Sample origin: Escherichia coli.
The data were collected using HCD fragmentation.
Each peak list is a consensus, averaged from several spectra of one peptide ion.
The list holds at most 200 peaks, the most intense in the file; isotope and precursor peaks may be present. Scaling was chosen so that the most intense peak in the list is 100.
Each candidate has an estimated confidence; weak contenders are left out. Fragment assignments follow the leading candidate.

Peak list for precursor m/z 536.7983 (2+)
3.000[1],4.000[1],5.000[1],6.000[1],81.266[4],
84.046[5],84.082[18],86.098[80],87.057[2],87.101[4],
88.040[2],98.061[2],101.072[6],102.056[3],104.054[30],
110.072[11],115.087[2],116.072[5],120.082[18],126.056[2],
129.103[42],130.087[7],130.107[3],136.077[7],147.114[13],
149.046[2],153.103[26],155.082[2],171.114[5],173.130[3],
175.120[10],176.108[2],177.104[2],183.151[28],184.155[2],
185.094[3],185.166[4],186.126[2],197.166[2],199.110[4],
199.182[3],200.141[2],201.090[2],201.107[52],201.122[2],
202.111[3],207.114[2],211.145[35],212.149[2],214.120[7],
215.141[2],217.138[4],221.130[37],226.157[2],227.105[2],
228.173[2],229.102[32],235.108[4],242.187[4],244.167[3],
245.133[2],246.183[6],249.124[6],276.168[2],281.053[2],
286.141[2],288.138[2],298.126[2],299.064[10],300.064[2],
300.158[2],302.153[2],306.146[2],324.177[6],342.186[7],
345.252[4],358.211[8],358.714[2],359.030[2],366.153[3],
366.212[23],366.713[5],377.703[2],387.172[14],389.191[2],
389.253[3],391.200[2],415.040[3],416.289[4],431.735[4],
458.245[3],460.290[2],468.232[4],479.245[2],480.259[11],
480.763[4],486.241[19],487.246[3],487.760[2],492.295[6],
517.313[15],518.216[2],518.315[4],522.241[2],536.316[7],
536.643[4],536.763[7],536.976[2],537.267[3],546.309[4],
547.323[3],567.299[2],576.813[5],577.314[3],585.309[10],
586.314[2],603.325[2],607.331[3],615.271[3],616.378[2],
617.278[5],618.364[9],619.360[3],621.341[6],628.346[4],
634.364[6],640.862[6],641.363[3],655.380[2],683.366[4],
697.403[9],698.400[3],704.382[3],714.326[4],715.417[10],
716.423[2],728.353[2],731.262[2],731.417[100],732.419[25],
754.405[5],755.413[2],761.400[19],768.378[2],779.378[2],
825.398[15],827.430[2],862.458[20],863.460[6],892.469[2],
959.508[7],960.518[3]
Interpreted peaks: 147.114 y1; 246.183 y2; 345.252 y3; 416.289 y4; 634.364 y6; 731.417 y7; 366.212 y7^2+; 862.458 y8; 431.735 y8^2+; 959.508 y9; 480.259 y9^2+; 211.145 b2; 342.186 b3; 728.353 b7; 129.103 y1-18; 130.087 y1-17; 228.173 y2-18; 324.177 b3-18; 183.151 a2; 171.114 int AV; 201.107 int PM-28; 229.102 int PM; 387.172 int PAM[Oxidation]A; 389.191 int AM[Oxidation]AV; 486.241 int PAM[Oxidation]AV; 585.309 int PAM[Oxidation]AVV; 615.271 int PMPAM[Oxidation]A; 84.082 Imm-K-17; 86.098 Imm-L/I; 104.054 Imm-M; 87.101 Imm-L/I 13C; 130.107 y1-18 13C; 184.155 a2 13C; 202.111 int PM-28 13C; 212.149 b2 13C; 366.713 y7^2+ 13C; 480.763 y9^2+ 13C; 487.246 int PAM[Oxidation]AV 13C; 586.314 int PAM[Oxidation]AVV 13C; 732.419 y7 13C; 863.460 y8 13C; 960.518 y9 13C
Assignment: LPMPAM[Oxidation]AVVK, fairly confident
Chemical formula: C48H85N11O12S2
Calculated monoisotopic mass: 1071.5821 Da
Protein match: Ribonuclease HII (rnhB, P10442)
Residues: 115-124
Taxon: Escherichia coli
Residues whose order the peaks leave open: A5-M6